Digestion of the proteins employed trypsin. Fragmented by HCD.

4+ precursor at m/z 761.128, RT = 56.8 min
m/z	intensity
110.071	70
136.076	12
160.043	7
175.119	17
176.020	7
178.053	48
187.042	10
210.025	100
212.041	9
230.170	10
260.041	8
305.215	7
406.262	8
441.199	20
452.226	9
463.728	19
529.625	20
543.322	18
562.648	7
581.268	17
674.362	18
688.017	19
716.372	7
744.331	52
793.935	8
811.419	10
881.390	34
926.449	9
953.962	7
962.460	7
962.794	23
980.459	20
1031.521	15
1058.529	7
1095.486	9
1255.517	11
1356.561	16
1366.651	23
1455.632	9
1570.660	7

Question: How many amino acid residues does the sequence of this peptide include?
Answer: Its length is 19 residues.

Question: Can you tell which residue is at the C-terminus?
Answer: Arginine, written R.

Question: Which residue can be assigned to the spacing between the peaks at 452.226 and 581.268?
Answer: Gap: 129.042 | Match: glutamate (E) | Residue mass: 129.043

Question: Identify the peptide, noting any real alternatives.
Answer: {"[+304.2071]-THMHDLK[+304.2071]DVTC[+57.0215]DVHYENYR": "99%"}

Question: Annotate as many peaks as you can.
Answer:
- 110.071: imm(H)
- 744.331: y5
- 881.390: y6
- 441.199: y6^2
- 980.459: y7
- 529.625: b8^3
- 463.728: b5^2
- 688.017: b12^3
- 674.362: b3
- 543.322: b2
- 581.268: y4
- 175.119: y1
- 1356.561: y10
- 1031.521: b12^2
- 136.076: imm(Y)
- 1255.517: y9
- 811.419: b4
- 926.449: b5
- 452.226: y3
- 1455.632: y11
- 1095.486: y8
- 406.262: b1
- 793.935: b8^2
- 305.215: whole tag
- 562.648: b9^3
- 1570.660: y12
- 1058.529: y14^2

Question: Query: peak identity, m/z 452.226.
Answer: The identity of the m/z 452.226 peak is y3: the last 3 residues (NYR), charge 1+.

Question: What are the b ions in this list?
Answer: b1, b2, b3, b4, b5, b8, b9 and b12.